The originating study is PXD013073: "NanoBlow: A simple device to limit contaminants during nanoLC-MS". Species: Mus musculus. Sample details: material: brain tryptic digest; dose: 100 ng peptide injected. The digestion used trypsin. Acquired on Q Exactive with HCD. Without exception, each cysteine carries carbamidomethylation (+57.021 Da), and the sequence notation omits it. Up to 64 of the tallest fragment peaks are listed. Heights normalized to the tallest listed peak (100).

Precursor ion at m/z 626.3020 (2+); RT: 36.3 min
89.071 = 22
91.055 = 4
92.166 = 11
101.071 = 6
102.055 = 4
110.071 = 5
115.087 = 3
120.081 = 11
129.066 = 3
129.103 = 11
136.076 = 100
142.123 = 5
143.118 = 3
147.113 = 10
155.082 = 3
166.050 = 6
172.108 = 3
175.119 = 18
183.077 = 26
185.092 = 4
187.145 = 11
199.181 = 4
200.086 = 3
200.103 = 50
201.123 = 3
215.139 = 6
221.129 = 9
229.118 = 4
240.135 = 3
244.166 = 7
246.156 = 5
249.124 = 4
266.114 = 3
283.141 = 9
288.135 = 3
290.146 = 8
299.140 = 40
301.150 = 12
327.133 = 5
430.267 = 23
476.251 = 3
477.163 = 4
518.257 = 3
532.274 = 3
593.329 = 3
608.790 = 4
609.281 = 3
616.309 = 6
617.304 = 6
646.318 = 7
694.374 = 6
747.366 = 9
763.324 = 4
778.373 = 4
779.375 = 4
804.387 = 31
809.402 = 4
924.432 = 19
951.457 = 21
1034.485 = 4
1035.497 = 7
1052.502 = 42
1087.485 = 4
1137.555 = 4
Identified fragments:
y1 +R	175.119
y2 +D	290.146
y4 +LE	532.274
y5 +N	646.318
y6 +T	747.366
y7 +G	804.387
y8 +F	951.457
y9 +T	1052.502
b2 +AQ	200.103
b3 +T	301.150
y9-H2O	1034.485
b2-NH3	183.077
b3-H2O	283.141
a2	172.108
precursor-H2O++	617.304
Q immonium	101.071
E immonium	102.055
F immonium	120.081
Rank 1: AQTFGTNLEDR (confidence 99%)
PTMs: none
Calculated monoisotopic mass: 1250.5891 Da
Error: +0.3 ppm
Matched intensity: 40%
Cleavages seen: 8 of 10
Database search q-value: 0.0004
Source protein: Microtubule-associated protein 2 (Map2, P20357)
Residues: 225-235
Taxon: Mus musculus
Peptide ends: one end was not made by the enzyme
Residues whose order the peaks leave open: A1-Q2, L8-E9